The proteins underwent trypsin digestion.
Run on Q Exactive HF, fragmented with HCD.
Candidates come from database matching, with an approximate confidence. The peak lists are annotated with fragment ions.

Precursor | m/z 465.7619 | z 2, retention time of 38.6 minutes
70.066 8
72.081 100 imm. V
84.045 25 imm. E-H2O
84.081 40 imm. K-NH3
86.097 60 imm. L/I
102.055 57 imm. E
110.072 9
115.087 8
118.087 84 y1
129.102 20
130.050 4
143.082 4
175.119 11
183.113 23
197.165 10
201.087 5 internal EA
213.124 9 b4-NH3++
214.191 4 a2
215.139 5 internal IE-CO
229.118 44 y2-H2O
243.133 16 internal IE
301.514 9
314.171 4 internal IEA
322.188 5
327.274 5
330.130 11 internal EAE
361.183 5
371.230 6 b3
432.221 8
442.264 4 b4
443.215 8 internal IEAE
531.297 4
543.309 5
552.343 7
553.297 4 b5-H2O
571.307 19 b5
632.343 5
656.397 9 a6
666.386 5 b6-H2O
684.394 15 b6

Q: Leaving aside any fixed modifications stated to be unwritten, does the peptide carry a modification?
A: Nope.

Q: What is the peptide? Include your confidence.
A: KIEAELEV, 99%

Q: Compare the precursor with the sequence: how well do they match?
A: Calculated m/z 465.7608 implies an error of +2.5 ppm.